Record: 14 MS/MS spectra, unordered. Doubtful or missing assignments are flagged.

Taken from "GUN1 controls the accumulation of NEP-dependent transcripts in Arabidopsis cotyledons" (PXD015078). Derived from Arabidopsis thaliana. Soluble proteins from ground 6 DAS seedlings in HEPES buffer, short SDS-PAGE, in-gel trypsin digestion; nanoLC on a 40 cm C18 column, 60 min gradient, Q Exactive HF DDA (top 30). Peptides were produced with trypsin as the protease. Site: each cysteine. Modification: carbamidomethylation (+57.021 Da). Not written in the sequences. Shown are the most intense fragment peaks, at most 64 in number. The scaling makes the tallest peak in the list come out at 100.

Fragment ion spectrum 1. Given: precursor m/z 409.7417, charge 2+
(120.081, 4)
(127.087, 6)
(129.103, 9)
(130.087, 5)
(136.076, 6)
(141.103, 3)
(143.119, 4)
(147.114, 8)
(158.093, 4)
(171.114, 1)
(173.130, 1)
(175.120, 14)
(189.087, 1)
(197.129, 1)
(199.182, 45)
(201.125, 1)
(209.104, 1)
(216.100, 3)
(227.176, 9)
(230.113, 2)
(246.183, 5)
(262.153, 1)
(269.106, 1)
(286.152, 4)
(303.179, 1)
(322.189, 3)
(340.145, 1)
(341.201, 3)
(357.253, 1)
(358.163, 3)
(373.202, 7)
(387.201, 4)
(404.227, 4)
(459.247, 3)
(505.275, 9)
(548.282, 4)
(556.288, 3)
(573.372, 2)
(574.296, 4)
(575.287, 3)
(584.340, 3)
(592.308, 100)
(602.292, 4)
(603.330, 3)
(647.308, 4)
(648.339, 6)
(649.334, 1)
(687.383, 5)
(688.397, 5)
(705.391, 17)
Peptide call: LLSTTQR (confident, 99%)
Mods: none | Mass error: +3.8 ppm
Peak identities: y1-NH3 = 158.093 | LS-CO internal = 173.130 | y1 = 175.120 | ST internal = 189.087 | a2 = 199.182 | LS internal = 201.125 | b2 = 227.176 | TQ internal = 230.113 | y2-NH3 = 286.152 | y2 = 303.179 | y3-NH3 = 387.201 | y3 = 404.227 | y4 = 505.275 | y5-H2O = 574.296 | y5-NH3 = 575.287 | y5 = 592.308 | y6-H2O = 687.383 | y6 = 705.391

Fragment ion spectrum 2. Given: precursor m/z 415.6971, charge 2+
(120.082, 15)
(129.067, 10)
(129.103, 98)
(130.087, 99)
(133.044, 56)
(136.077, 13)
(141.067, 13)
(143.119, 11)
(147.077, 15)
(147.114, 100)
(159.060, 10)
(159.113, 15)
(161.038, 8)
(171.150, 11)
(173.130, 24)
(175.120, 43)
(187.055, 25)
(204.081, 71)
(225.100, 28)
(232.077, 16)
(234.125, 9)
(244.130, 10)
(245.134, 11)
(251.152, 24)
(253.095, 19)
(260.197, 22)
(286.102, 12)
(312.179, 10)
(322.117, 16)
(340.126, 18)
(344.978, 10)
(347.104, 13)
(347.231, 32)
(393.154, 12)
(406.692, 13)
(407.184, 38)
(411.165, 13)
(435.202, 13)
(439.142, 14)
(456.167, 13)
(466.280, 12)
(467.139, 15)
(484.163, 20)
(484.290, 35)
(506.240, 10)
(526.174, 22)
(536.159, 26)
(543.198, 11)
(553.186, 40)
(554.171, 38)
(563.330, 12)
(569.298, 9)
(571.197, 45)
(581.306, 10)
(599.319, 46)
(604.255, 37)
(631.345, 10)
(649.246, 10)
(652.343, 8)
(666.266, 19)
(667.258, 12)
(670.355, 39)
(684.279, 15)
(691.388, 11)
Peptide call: not identified

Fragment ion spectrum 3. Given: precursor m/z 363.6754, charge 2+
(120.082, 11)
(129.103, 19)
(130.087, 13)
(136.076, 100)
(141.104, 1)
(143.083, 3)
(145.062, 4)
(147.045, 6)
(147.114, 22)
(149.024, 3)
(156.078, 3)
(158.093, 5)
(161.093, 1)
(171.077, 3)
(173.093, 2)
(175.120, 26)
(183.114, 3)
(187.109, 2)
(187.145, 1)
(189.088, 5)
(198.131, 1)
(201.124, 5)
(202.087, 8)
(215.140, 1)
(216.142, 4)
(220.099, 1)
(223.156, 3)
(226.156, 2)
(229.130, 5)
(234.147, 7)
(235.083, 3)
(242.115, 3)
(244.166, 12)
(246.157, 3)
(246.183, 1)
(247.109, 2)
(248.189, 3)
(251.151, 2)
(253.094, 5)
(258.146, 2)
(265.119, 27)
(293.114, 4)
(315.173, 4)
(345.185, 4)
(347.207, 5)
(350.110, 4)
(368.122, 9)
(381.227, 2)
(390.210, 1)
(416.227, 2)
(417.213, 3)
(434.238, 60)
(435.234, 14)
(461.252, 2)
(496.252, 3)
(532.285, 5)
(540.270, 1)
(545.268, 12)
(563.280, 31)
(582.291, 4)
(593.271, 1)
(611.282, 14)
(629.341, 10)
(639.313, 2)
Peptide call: SGFSNSK (leaning, 65%); else something unlisted (doubtful, 35%)
Peak identities: Imm-F = 120.082 | y1-H2O = 129.103 | y1-NH3 = 130.087 | b2 = 145.062 | y1 = 147.114 | y2 = 234.147 | y4-H2O = 417.213 | y5 = 582.291 | y6 = 639.313

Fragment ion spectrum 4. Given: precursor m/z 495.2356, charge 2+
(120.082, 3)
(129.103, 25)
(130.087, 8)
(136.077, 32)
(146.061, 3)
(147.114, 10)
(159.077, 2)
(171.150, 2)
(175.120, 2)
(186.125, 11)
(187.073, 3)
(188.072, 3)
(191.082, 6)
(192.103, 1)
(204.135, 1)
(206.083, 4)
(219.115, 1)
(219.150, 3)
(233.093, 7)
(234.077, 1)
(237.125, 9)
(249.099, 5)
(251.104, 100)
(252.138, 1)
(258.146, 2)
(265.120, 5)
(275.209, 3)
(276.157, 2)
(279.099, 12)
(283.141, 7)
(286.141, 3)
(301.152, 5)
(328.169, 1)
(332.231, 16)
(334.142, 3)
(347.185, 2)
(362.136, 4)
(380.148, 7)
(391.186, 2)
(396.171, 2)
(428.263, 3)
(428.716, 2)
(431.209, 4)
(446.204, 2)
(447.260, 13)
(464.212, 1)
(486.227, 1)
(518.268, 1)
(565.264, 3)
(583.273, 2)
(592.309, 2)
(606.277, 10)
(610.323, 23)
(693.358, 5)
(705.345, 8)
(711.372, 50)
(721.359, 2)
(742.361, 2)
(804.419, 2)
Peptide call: unassigned

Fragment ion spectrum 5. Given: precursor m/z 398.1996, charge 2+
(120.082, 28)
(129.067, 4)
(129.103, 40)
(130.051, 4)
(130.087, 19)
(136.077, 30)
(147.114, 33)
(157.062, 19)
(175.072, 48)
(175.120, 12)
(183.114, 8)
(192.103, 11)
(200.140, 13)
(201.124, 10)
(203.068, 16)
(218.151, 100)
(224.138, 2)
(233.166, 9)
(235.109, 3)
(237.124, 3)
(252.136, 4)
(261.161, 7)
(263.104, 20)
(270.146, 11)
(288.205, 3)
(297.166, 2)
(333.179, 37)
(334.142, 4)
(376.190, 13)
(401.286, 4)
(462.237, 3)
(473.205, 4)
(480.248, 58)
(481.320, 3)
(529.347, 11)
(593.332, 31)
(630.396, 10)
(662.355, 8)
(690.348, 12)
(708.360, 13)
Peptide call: DFLSDAK (leaning, 65%); else something unlisted (doubtful, 35%)
Peak identities: Imm-F = 120.082 | y1-H2O = 129.103 | y1-NH3 = 130.087 | y1 = 147.114 | SD-CO internal = 175.072 | y2-H2O = 200.140 | y2-NH3 = 201.124 | SD internal = 203.068 | y2 = 218.151 | FL-CO internal = 233.166 | a2 = 235.109 | FL internal = 261.161 | b2 = 263.104 | y3 = 333.179 | b3 = 376.190 | y6-H2O = 662.355

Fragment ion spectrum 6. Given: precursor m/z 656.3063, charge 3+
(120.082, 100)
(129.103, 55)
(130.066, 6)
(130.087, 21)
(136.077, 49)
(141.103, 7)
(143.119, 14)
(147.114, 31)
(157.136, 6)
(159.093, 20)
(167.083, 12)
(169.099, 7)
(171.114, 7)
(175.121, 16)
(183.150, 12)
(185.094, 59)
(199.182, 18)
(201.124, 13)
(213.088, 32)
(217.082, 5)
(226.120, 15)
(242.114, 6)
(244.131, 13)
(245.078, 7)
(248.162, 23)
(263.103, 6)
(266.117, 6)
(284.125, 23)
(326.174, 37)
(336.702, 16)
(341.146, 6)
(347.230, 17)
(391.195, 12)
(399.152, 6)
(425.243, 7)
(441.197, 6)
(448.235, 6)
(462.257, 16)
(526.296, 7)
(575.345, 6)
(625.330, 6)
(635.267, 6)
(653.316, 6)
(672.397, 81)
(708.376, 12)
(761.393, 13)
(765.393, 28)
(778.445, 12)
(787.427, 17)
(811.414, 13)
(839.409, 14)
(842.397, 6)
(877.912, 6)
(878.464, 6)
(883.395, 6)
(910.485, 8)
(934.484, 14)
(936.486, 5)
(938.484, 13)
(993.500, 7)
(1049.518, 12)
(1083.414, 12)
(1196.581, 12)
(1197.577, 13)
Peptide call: none found

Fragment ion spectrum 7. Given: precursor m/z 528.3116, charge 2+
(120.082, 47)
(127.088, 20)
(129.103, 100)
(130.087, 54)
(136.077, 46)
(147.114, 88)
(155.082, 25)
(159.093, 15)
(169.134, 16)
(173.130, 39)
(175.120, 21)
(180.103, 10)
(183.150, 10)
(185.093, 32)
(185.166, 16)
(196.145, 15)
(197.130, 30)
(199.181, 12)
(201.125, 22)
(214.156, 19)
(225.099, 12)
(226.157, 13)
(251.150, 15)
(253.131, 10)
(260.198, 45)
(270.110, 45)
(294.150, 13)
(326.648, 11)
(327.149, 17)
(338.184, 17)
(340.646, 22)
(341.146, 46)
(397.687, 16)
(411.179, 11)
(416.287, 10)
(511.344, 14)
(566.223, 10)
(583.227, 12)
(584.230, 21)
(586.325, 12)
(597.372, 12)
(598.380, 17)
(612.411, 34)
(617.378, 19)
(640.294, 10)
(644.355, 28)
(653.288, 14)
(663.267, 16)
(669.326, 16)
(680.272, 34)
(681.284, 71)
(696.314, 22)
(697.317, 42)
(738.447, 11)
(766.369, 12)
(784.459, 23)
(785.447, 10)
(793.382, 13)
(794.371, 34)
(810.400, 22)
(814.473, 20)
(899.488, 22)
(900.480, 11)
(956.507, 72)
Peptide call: QISDPVGVIK (leaning, 80%); else something unlisted (doubtful, 20%)
Peak identities: y1-H2O = 129.103 | y1-NH3 = 130.087 | y1 = 147.114 | a2 = 214.156 | y2 = 260.198 | y4 = 416.287 | y6 = 612.411 | y8 = 814.473

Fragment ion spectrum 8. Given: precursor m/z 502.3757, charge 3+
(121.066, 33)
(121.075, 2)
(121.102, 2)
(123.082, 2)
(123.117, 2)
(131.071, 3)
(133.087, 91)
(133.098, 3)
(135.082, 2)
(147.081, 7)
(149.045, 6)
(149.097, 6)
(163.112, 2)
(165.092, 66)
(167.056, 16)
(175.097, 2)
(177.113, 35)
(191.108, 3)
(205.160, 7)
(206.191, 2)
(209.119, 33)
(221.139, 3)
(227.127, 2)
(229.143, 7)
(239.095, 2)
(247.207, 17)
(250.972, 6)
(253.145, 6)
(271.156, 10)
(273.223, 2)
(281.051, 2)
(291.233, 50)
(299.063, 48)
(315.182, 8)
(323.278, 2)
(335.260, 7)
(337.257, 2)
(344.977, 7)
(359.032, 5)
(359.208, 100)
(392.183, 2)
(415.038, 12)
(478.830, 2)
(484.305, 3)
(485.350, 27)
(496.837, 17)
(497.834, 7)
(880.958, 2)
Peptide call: no reliable match

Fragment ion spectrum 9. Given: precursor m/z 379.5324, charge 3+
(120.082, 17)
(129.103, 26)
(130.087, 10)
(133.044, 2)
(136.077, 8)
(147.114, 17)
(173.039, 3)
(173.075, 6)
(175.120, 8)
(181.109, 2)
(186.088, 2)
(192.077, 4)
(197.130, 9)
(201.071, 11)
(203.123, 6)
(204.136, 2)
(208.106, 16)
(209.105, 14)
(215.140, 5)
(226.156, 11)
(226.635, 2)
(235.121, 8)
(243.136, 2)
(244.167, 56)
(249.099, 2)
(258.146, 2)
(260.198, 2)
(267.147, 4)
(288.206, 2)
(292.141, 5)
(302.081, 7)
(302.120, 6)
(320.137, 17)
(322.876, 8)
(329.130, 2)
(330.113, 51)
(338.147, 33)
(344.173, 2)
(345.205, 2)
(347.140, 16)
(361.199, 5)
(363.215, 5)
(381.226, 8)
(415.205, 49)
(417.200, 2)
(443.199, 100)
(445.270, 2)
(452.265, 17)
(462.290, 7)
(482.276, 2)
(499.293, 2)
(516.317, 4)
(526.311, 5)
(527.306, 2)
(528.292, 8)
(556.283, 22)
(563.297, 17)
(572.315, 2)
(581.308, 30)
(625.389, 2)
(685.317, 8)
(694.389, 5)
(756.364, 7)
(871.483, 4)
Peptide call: no confident match

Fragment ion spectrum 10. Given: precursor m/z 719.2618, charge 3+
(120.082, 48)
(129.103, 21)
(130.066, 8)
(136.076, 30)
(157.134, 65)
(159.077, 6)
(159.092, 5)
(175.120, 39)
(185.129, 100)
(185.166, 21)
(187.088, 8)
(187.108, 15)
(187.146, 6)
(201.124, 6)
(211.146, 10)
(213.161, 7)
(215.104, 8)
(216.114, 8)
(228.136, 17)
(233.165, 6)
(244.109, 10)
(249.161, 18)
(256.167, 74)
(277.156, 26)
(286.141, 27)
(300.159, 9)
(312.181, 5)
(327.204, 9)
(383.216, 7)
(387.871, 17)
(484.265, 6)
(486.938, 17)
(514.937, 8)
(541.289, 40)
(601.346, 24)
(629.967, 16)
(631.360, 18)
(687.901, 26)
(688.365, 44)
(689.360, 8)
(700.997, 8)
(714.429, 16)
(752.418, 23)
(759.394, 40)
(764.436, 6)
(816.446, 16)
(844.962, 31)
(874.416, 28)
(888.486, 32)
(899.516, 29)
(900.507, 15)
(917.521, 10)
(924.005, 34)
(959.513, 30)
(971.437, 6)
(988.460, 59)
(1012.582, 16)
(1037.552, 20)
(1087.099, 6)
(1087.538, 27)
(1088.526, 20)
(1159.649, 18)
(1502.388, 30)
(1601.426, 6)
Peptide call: no confident match

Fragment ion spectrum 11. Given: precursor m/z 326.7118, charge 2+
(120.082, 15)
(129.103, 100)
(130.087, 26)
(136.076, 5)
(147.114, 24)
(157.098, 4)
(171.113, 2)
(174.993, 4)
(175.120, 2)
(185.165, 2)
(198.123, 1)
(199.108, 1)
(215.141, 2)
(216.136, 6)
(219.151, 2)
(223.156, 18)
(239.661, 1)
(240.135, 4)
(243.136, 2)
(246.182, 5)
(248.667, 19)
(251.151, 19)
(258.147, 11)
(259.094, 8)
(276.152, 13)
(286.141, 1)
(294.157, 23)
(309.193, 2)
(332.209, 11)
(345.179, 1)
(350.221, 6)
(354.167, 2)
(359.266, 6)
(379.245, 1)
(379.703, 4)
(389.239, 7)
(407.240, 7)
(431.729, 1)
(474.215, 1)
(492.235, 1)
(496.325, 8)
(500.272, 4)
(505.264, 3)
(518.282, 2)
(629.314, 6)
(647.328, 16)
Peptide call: not identified

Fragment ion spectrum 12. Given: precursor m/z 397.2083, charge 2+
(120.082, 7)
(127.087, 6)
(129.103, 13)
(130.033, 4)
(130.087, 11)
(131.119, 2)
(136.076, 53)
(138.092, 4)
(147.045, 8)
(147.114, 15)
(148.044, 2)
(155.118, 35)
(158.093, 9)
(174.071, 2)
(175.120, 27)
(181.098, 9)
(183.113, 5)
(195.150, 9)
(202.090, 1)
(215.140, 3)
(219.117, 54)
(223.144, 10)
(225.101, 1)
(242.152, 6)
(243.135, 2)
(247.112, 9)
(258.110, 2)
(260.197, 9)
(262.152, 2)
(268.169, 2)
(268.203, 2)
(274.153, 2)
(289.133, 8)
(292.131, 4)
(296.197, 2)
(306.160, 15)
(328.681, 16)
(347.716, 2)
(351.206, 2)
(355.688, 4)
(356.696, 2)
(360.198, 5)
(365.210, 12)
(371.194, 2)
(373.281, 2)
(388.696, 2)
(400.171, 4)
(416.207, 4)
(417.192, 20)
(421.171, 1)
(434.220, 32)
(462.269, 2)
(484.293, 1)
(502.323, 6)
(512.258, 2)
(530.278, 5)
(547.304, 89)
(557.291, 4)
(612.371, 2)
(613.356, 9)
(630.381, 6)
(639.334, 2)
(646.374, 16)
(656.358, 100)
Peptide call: none found

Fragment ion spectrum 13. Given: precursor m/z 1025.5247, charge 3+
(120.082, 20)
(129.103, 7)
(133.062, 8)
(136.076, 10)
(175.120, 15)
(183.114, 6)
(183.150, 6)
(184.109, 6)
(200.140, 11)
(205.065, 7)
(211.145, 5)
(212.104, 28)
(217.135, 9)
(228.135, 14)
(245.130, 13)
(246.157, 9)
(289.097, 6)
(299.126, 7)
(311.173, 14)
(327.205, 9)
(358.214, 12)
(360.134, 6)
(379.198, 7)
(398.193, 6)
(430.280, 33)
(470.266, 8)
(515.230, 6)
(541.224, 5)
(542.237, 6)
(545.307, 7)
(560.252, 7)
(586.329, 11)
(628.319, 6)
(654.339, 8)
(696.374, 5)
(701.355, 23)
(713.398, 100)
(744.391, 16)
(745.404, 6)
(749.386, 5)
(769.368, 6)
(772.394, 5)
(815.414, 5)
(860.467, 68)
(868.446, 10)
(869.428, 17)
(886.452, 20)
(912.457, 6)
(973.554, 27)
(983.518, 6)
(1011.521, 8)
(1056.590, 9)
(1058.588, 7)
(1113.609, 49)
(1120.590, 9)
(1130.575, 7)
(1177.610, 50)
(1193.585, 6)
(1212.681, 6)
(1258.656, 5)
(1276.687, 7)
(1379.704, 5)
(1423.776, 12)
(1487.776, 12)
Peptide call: no peptide assigned

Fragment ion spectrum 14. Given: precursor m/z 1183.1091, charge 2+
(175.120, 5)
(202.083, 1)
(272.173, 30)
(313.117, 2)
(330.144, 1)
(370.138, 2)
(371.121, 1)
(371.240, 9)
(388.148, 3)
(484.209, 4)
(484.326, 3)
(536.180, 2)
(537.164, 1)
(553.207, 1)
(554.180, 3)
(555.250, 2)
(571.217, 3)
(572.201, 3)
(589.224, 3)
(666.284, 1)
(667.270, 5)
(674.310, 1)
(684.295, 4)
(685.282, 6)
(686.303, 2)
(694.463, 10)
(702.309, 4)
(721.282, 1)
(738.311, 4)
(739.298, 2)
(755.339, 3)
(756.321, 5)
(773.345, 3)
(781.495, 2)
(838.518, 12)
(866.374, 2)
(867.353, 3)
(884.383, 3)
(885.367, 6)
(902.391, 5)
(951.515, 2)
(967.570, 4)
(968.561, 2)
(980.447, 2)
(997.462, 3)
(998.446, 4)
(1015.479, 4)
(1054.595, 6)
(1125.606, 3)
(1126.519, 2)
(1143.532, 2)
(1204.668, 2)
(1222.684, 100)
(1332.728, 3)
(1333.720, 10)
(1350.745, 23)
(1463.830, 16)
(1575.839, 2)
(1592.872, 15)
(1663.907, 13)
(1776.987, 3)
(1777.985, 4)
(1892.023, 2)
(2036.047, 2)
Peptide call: VCADVDIEIGNFIRVYAPWK (tentative, 60%); else something unlisted (tentative, 40%)
Peak identities: b7-H2O = 755.339 | b7 = 773.345 | b8-H2O = 884.383 | b8 = 902.391 | y16-H2O^2 = 951.515 | b9-H2O = 997.462 | b9 = 1015.479 | y11-NH3 = 1333.720 | y11 = 1350.745 | y12 = 1463.830 | y13-NH3 = 1575.839 | y13 = 1592.872